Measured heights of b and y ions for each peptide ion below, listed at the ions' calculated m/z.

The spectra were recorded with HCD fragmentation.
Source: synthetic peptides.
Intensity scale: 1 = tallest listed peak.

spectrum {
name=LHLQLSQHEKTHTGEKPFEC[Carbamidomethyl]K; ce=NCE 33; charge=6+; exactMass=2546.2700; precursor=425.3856
147.1128 : 0.24 <y1+>
251.1503 : 0.92 <b2+>
307.1435 : 0.43 <y2+>
340.6573 : 0.73 <y5++>
364.2343 : 0.44 <b3+>
411.5291 : 0.05 <y10+++>
436.1860 : 0.19 <y3+>
492.2929 : 0.15 <b4+>
497.7368 : 0.10 <y8++>
548.2606 : 0.27 <y9++>
576.6105 : 0.14 <y14+++>
583.2545 : 0.32 <y4+>
680.3073 : 1.00 <y5+>
}

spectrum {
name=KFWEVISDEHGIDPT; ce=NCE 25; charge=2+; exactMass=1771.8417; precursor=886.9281
217.1183 : 0.40 <y2+>
276.1707 : 0.08 <b2+>
332.1452 : 0.13 <y3+>
462.2500 : 0.05 <b3+>
502.2508 : 0.02 <y5+>
591.2925 : 0.06 <b4+>
636.3064 : 0.03 <b10++>
639.3097 : 0.05 <y6+>
656.3068 : 0.01 <y12++>
664.8171 : 0.14 <b11++>
690.3610 : 0.12 <b5+>
721.3591 : 0.17 <b12++>
778.8726 : 1.00 <b13++>
803.4450 : 0.13 <b6+>
822.8807 : 0.03 <y14++>
883.3792 : 0.03 <y8+>
890.4771 : 0.02 <b7+>
970.4113 : 0.14 <y9+>
1005.5040 : 0.06 <b8+>
1083.4952 : 0.13 <y10+>
1134.5466 : 0.03 <b9+>
1182.5637 : 0.07 <y11+>
1271.6055 : 0.05 <b10+>
1311.6063 : 0.05 <y12+>
1328.6270 : 0.02 <b11+>
1441.7111 : 0.08 <b12+>
1497.6857 : 0.08 <y13+>
1556.7380 : 0.17 <b13+>
1644.7540 : 0.04 <y14+>
}

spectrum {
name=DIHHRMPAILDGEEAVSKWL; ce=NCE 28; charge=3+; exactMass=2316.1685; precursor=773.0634
132.1019 : 0.10 <y1+>
229.1183 : 0.11 <b2+>
318.1812 : 0.53 <y2+>
330.1722 : 0.05 <b5++>
366.1772 : 0.35 <b3+>
395.6925 : 0.11 <b6++>
444.2189 : 0.05 <b7++>
446.2762 : 0.17 <y3+>
479.7374 : 0.50 <b8++>
503.2361 : 0.09 <b4+>
533.3082 : 0.25 <y4+>
536.2795 : 0.83 <b9++>
592.8215 : 0.46 <b10++>
632.3766 : 0.08 <y5+>
650.3350 : 0.68 <b11++>
659.3372 : 0.13 <b5+>
678.8457 : 0.15 <b12++>
703.4138 : 0.15 <y6+>
743.3670 : 0.37 <b13++>
764.4063 : 0.13 <y14++>
790.3777 : 0.18 <b6+>
807.8883 : 0.69 <b14++>
832.4564 : 0.12 <y7+>
843.4069 : 1.00 <b15++>
887.4305 : 0.06 <b7+>
892.9410 : 0.63 <b16++>
907.9771 : 0.05 <y16++>
936.4571 : 0.32 <b17++>
958.4676 : 0.09 <b8+>
961.4989 : 0.07 <y8+>
976.5065 : 0.16 <y17++>
1000.5046 : 0.63 <b18++>
1018.5204 : 0.15 <y9+>
1071.5516 : 0.14 <b9+>
1093.5442 : 0.05 <b19++>
1133.5474 : 0.15 <y10+>
1184.6357 : 0.07 <b10+>
1246.6313 : 0.09 <y11+>
1299.6626 : 0.05 <b11+>
}